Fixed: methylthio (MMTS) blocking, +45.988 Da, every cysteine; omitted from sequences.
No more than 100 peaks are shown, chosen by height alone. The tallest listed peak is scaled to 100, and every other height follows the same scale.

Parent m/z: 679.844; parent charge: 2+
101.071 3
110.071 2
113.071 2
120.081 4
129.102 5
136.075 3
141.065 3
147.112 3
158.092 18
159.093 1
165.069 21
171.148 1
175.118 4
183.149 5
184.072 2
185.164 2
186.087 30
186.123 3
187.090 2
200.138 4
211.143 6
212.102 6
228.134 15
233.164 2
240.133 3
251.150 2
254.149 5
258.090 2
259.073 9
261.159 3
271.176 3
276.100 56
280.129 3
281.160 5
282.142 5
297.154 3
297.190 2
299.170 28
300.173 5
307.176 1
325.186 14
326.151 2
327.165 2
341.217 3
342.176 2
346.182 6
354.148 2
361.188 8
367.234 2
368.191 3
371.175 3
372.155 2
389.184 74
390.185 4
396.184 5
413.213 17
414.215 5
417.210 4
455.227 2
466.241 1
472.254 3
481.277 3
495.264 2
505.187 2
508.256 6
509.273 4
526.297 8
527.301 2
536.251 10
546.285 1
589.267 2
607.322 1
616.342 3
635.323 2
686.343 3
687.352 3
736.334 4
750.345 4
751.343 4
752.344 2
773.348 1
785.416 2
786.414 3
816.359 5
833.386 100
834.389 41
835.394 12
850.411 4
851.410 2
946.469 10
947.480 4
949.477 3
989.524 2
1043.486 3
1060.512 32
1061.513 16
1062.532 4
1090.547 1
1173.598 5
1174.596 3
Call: NAINIPFNEGNR
Confidence: high, 99%
Competing matches: -
Mods: none
Molecular formula: C58H91N19O19
Monoisotopic mass: 1357.6739 Da
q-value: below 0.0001
Source protein: Cullin-3 (CUL3, P53202)
Residues: 312-323
Taxon: Saccharomyces cerevisiae
Measured neutral mass: 1357.673 Da
Order taken from the database: N1-A2, N8-E9, G10-N11
Fragment ions:
120.081: immonium F
158.092: a2
159.093: a2 iso1
175.118: y1
183.149: internal-IP-28
186.087: b2
187.090: b2 iso1
200.138: internal-IN-28
211.143: internal-IP
228.134: internal-IN
271.176: a3
281.160: b3-18
282.142: b3-17
299.170: b3
300.173: b3 iso1
325.186: internal-NIP
341.217: internal-INI
346.182: y3
396.184: b4-17
413.213: b4
414.215: b4 iso1
472.254: internal-NIPF
509.273: b5-17
526.297: b5
527.301: b5 iso1
589.267: y5
736.334: y6
816.359: y7-17
833.386: y7
834.389: y7 iso1
835.394: y7 iso2
946.469: y8
947.480: y8 iso1
1043.486: y9-17
1060.512: y9
1061.513: y9 iso1
1173.598: y10
1174.596: y10 iso1

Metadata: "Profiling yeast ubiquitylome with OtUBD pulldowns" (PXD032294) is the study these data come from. The sample was taken from Saccharomyces cerevisiae. The sample: material: whole cell lysate, affinity pulldown eluate; medium: YPD; time: mid-exponential phase. Digest: trypsin. These spectra were measured on Q Exactive.